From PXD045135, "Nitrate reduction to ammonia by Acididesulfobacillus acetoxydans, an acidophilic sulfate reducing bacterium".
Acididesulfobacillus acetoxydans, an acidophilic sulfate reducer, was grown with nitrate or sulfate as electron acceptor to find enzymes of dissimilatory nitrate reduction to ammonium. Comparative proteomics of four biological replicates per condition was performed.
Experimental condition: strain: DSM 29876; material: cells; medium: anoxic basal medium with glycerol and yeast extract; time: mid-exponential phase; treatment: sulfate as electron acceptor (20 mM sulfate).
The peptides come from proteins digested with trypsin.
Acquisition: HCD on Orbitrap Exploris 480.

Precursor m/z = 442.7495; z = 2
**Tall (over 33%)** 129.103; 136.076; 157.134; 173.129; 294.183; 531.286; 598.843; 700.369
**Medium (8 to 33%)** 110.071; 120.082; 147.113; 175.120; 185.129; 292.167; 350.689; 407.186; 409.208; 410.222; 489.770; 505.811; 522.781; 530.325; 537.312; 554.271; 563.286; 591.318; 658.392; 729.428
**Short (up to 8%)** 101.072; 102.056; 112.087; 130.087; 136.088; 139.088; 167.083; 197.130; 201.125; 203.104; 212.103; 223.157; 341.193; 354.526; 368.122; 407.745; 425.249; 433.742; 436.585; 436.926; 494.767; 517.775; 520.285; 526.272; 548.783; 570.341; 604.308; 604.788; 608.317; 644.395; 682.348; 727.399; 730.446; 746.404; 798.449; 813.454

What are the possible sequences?
AIYKDFK (very high)

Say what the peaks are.
120.082 immonium F, 129.103 y1-18, 130.087 y1-17, 136.076 immonium Y, 147.113 y1, 157.134 a2, 185.129 b2, 292.167 internal YK, 294.183 y2, 350.689 y5^2+, 409.208 y3, 433.742 precursor-18^2+, 520.285 y4-17, 537.312 y4, 591.318 b5, 700.369 y5, 813.454 y6

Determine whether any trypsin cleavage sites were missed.
Cleavage was missed after K4, for a total of 1.

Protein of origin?
Control of competence regulator ComK, YlbF/YmcA (DEACI_0469, A0A8S0X373), residues 22 to 28.

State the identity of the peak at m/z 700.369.
Ion: y5. m/z: 700.369. Corresponds to the last 5 residues (YKDFK), charge 1+.

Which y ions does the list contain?
y1, y2, y3, y4, y5 and y6.